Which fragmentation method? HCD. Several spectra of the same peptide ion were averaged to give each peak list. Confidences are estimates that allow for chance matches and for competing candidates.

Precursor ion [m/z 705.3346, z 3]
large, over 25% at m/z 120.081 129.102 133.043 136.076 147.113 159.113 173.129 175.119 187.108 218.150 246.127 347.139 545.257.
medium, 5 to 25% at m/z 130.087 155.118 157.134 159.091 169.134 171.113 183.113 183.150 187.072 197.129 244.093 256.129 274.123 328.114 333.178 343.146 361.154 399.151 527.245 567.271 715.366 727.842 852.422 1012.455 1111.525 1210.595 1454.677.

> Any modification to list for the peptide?
Yes - carbamidomethylation on C3, deamidation on N7 and carbamidomethylation on C11.

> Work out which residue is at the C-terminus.
K, that is, lysine.

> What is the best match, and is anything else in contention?
SVC(+57.02)ISIN(+0.98)EVVC(+57.02)HGIPDDAK
Reliability: 0.99

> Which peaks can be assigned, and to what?
| m/z | ion |
|---|---|
| 147.113 | y1 |
| 218.150 | y2 |
| 333.178 | y3 |
| 545.257 | y5 |
| 715.366 | y7 |
| 852.422 | y8 |
| 1012.455 | y9 |
| 1111.525 | y10 |
| 1210.595 | y11 |
| 1454.677 | y13 |
| 727.842 | y13++ |
| 187.108 | b2 |
| 347.139 | b3 |
| 129.102 | y1-H2O |
| 130.087 | y1-NH3 |
| 527.245 | y5-H2O |
| 159.113 | a2 |
| 171.113 | int(GI) |
| 187.072 | int(DA) |
| 246.127 | int(C(+57.02)I-CO) |
| 274.123 | int(C(+57.02)I) |
| 328.114 | int(PDD) |
| 343.146 | int(C(+57.02)IS-H2O) |
| 361.154 | int(C(+57.02)IS) |
| 399.151 | int(PDDA) |
| 133.043 | immonium C(cam) |

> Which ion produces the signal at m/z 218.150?
mz=218.150; ion=y2; description=the last 2 residues (AK), charge 1+